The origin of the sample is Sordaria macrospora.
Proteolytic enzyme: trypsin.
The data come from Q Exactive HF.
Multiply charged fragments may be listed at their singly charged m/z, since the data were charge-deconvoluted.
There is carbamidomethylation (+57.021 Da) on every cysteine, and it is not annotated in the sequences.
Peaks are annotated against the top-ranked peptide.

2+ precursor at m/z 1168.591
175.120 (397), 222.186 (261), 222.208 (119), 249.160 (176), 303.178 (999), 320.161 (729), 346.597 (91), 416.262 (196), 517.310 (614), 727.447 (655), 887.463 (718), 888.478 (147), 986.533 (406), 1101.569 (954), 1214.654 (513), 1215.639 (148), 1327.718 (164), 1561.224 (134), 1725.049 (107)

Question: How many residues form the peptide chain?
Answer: 21 residues long.

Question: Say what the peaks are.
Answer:
175.120 y(1)
303.178 y(3)
320.161 b(3)
416.262 y(4)
517.310 y(5)
727.447 y(7)
1101.569 y(10)
1214.654 y(11)

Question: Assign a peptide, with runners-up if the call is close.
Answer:
1. GVYLNSNCTLLDVCPITIGAR (0.99)

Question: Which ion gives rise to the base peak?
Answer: Peak m/z 303.178 -> y(3): the last 3 residues (GAR), charge 1+.

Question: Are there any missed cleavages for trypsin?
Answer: Zero missed sites.

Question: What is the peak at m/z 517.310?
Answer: The peak at m/z 517.310 comes from y(5), that is, the last 5 residues (TIGAR), charge 1+.

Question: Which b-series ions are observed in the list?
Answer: b3.